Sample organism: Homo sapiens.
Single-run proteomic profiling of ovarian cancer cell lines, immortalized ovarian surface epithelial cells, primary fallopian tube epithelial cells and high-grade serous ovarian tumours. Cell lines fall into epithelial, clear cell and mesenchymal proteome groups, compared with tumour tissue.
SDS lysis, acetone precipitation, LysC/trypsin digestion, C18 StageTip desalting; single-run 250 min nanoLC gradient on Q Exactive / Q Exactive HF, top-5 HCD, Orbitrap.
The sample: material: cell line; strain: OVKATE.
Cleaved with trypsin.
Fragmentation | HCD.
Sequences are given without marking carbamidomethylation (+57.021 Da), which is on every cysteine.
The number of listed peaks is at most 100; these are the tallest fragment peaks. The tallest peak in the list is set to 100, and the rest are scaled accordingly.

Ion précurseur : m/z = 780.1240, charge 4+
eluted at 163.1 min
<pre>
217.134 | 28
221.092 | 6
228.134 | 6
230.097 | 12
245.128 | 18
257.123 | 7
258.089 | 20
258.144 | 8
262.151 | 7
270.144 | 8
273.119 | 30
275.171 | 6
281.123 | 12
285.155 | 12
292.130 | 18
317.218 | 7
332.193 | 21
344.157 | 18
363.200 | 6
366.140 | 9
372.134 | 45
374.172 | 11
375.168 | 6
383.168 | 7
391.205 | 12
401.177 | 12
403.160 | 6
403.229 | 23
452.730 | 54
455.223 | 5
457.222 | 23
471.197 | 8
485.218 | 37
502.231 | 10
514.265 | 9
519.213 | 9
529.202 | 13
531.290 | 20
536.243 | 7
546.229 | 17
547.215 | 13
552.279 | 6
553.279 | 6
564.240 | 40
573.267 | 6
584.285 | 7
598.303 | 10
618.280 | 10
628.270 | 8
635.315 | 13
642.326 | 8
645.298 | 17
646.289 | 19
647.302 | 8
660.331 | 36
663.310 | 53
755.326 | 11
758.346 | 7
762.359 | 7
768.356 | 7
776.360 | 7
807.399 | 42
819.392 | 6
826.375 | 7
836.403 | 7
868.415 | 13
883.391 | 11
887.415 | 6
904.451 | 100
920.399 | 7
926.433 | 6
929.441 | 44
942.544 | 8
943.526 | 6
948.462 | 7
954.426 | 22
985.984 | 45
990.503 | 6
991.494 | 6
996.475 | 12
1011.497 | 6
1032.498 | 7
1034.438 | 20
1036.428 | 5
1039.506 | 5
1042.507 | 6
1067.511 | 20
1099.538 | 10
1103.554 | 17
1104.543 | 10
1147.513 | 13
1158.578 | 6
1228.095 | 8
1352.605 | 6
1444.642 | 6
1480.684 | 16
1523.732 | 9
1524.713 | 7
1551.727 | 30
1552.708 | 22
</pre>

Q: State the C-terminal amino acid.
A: Residue: lysine (K).

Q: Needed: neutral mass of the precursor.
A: Subtract 1.00728 from the m/z and multiply the result by 4: 3116.467 Da.

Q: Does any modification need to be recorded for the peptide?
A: No, none to report.

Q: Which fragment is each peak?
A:
y2+	275.171
y3+	332.193
y4+	403.229
y5+	531.290
y6+	660.331
y7+	807.399
y8+	904.451
y8++	452.730
y10+	1032.498
y11+	1103.554
y11++	552.279
y16++	836.403
y18++	929.441
y19++	985.984
y21++	1099.538
y23++	1228.095
b3+	273.119
b4+	344.157
b5+	401.177
b6+	564.240
b7+	663.310
b9+	920.399
b10+	1034.438
b11+	1147.513
y2-NH3+	258.144
y5-NH3+	514.265
y6-H2O+	642.326
y8-NH3+	887.415
b5-H2O+	383.168
b6-H2O+	546.229
b6-NH3+	547.215
b7-H2O+	645.298
b7-NH3+	646.289
a3+	245.128
a6+	536.243
a7+	635.315
int GY	221.092
int NI	228.134
int PC-CO	230.097
int GQA	257.123
int PC	258.089
int AGY	292.130
int PCN	372.134
int PFE	374.172
int PCNI	485.218
int PFEQ	502.231
int PFEQA	573.267
int PCNIL	598.303

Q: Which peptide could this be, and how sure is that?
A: SGQAGYVPCNILGEARPEDAGAPFEQAGQK
Confidence: 99%
Close rivals: none in contention